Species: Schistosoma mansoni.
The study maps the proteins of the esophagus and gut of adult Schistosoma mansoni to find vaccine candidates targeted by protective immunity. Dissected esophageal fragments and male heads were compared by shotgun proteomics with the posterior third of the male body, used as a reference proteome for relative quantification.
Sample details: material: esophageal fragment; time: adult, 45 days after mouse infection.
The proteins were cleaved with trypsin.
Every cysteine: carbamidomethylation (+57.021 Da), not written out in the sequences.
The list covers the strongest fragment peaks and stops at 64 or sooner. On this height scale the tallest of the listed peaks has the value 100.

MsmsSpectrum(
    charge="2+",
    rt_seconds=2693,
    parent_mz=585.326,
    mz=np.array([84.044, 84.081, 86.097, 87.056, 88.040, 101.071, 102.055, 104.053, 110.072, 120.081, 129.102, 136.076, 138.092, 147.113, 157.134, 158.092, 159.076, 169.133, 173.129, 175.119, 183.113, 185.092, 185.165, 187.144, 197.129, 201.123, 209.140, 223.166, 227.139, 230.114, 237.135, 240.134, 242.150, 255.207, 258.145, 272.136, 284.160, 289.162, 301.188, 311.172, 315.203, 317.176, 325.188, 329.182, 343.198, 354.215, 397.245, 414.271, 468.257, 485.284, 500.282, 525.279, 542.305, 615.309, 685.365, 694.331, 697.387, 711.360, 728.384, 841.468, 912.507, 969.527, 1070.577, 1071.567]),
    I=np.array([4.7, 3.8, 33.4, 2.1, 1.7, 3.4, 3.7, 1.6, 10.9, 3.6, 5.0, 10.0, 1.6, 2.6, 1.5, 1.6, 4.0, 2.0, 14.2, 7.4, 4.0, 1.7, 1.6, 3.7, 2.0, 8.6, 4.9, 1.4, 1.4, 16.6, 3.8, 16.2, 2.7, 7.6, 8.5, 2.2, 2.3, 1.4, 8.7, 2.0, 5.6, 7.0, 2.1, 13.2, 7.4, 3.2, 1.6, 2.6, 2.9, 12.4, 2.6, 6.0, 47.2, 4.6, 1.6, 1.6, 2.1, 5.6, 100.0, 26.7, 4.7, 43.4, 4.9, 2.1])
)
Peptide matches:
* VTGAIWGPVNR - 99%
PTMs: none; Molecular formula: C53H84N16O14; Monoisotopic mass: 1168.6353 Da; Intensity explained: 78%; From protein: Eukaryotic translation initiation factor 3 subunit I (A0A3Q0KBV4); Taxon: Schistosoma mansoni; Measured neutral mass: 1168.637 Da; Order not fixed by the main ion series: P8-V9
Fragment matches:
86.097	imm(L/I)
87.056	imm(N)
158.092	y1-NH3+
159.076	TG internal
169.133	PV-CO internal
173.129	a2+
175.119	y1+
183.113	b2-H2O+
197.129	PV internal
201.123	b2+
230.114	TGA internal
240.134	b3-H2O+
242.150	GAI internal
258.145	b3+
272.136	y2-NH3+
289.162	y2+
301.188	a4+
311.172	b4-H2O+
329.182	b4+
343.198	TGAI internal
468.257	y4-NH3+
485.284	y4+
525.279	y5-NH3+
542.305	y5+
685.365	b7+
711.360	y6-NH3+
728.384	y6+
841.468	y7+
912.507	y8+
969.527	y9+
1070.577	y10+